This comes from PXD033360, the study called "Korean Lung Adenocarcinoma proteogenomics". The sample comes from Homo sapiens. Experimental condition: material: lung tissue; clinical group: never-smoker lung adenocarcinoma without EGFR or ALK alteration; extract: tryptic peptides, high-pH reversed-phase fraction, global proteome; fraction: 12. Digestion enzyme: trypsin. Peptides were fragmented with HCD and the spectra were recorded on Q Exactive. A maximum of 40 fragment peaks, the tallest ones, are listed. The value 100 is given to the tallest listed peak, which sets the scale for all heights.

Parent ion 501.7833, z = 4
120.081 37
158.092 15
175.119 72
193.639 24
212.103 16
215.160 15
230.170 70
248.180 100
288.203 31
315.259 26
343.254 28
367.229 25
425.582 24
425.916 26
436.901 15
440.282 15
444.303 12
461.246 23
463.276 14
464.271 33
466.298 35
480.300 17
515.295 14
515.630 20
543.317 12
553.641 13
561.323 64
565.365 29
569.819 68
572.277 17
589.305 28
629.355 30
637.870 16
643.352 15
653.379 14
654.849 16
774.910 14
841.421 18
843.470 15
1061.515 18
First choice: [+229.1629]-RAPYARPNFLQNTAR (prob. 90%)
Modifications: a TMT 6/10/11-plex tag on the N-terminus
Molecular formula: C86[13C]4H143N28[15N]O23
Precursor error: +1.2 ppm
Protein match: Polypeptide N-acetylgalactosaminyltransferase 4 (GALNT4, Q8N4A0)
Species: Homo sapiens
Order taken from the database: A2-L10, N12-A14
Matched peaks: {"175.119": "y1 +R", "461.246": "y4 +NTA", "589.305": "y5 +Q", "193.639": "b1++ +[+229.1629]-R", "515.295": "b11+++", "158.092": "y1-NH3", "572.277": "y5-NH3", "440.282": "b2-NH3", "464.271": "b6-NH3++", "569.819": "b8-NH3++", "643.352": "b9-NH3++", "120.081": "immonium F", "230.170": "cleaved tag", "515.630": "b11+++ isotope"}